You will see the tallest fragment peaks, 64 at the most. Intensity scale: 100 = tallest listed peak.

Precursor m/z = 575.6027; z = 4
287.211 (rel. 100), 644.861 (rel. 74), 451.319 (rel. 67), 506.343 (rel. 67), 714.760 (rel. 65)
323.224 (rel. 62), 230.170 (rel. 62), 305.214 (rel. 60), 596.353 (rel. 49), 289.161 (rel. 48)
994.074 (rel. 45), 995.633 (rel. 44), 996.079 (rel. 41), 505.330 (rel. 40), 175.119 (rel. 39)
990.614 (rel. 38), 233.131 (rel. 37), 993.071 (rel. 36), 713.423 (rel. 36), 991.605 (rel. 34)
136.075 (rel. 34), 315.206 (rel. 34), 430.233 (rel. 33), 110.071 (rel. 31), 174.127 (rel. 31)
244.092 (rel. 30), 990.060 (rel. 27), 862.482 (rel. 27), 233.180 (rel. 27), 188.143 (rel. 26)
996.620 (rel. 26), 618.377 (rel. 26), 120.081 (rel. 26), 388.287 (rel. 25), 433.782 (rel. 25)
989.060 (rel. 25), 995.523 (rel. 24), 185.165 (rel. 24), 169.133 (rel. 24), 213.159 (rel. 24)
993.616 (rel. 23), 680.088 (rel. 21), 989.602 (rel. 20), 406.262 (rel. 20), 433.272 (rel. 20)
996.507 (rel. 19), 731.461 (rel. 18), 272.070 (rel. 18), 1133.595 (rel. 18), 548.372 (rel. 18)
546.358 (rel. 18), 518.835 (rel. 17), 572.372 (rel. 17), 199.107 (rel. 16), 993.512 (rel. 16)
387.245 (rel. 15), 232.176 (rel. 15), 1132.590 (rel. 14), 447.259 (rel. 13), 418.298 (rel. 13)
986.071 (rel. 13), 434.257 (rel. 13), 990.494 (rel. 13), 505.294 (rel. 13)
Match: (tmtpro)-EALLQASRDQK(tmtpro)K(tmtpro) (0.90)
PTMs: a TMTpro tag on the N-terminus, a TMTpro tag on K11 and a TMTpro tag on K12
Elemental formula: C82[13C]21H178N22[15N]6O29
Calculated mass: 2298.3841 Da
Error: -1.1 ppm
Matched intensity: 18%
Bonds covered: 6 of 11
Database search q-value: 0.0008
Protein match: Moesin (MSN, P26038)
Species: Homo sapiens
Residues whose order the peaks leave open: Q5-D9, Q10-K11
Peak labels: b9²⁺ at 644.861, y1 at 451.319, y3²⁺ at 506.343, cleaved tag at 305.214, b3 at 618.377, a1 at 406.262, b4 at 731.461, b1 at 434.257, b2 at 505.294

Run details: The origin of the sample is Homo sapiens. The protease used was trypsin. Instrument: Orbitrap Exploris 480 (fragmentation by HCD).